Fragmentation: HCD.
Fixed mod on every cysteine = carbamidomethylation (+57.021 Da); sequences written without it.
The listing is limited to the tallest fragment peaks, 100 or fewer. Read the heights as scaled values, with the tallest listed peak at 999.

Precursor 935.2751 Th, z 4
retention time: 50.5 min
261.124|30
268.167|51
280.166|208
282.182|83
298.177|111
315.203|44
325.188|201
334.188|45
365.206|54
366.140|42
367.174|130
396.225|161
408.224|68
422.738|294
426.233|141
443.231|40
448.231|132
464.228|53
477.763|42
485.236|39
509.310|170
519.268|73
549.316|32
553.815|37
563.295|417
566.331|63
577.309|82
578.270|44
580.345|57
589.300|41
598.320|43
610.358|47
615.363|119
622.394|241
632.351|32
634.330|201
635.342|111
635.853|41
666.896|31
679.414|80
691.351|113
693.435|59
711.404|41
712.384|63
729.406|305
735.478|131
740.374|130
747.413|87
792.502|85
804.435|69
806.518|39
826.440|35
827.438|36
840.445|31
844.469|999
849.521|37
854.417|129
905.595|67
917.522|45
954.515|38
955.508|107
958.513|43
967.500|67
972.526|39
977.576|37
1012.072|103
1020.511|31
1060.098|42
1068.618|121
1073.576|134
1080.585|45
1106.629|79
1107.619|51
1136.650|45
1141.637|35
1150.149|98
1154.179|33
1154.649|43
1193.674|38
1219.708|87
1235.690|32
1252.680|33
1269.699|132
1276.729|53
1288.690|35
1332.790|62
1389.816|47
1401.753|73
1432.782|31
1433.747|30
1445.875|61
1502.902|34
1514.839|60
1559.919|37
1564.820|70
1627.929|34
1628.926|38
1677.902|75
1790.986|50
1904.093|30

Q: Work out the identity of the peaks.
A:
y3	367.174
y5	563.295
y6	634.330
y7	747.413
y8	844.469
y8++	422.738
y9	972.526
y10	1073.576
y12	1269.699
y33++++	917.522
b3	268.167
b6	566.331
b7	679.414
b8	792.502
b12	1276.729
b13	1389.816
b14	1502.902
y4-H2O	448.231
y8-NH3	827.438
y9-NH3	955.508
y12-NH3	1252.680
y30-NH3++	1677.902
b30-H2O++	1627.929
int PVT-H2O	280.166
int PLA	282.182
int PVT	298.177
int PVQ	325.188
int PVH	334.188
int PVQA	396.225
int LNPT	426.233
int PTHQ	464.228
int LNQE	485.236
int PVQAL	509.310
int PTHQI	577.309
int PLAPVH	615.363
int PVQALL	622.394
int PTHQIY	740.374

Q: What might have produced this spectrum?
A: AVPVQALLLNQELLLNPTHQIYPVTQPLAPVHNP
Assignment confidence: almost certain, 99%